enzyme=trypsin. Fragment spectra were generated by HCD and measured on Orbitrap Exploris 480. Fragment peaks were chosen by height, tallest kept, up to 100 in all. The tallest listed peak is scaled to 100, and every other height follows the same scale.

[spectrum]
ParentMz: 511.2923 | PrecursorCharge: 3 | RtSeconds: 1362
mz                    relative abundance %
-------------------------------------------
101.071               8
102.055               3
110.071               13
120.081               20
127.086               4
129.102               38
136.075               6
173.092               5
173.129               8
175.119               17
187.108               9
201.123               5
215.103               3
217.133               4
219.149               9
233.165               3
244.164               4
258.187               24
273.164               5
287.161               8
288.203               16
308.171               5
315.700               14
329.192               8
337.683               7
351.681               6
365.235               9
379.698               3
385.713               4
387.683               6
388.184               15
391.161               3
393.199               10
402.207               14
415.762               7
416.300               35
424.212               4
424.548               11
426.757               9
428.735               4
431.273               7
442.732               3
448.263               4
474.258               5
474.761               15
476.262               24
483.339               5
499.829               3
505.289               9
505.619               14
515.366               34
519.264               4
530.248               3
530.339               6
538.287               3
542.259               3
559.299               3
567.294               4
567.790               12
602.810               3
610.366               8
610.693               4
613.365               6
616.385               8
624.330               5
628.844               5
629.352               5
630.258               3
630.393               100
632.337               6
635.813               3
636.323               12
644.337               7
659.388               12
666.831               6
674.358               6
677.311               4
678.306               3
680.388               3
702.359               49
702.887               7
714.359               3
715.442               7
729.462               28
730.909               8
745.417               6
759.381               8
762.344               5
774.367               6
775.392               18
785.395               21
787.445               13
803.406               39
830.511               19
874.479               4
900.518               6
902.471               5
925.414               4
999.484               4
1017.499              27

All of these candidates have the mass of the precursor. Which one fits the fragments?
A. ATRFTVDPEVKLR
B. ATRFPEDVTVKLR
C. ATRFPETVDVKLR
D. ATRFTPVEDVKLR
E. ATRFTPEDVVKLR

Choose C, ATRFPETVDVKLR.

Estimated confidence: 99%
Peak identities: imm. E at 102.06, imm. F at 120.08, b2+ at 173.09, internal-TV-CO at 173.13, y1+ at 175.12, internal-VD-CO at 187.11, internal-TV at 201.12, internal-VD at 215.10, y4++ at 258.19, b5++ at 287.16, y2+ at 288.20, y5++ at 315.70, b3+ at 329.19, b6++ at 351.68, y6++ at 365.24, b7-H2O++ at 393.20, b7++ at 402.21, y7++ at 415.76, y3+ at 416.30, b8-H2O++ at 442.73, b4+ at 476.26, parent-H2O+++ at 505.29, parent-NH3+++ at 505.62, y4+ at 515.37, y5-NH3+ at 613.37, y5+ at 630.39, a6+ at 674.36, y11++ at 680.39, b6+ at 702.36, y6+ at 729.46, y12++ at 730.91, b7-H2O+ at 785.40, b7+ at 803.41, y7+ at 830.51, a8+ at 874.48, b8+ at 902.47, b9-H2O+ at 999.48, b9+ at 1017.50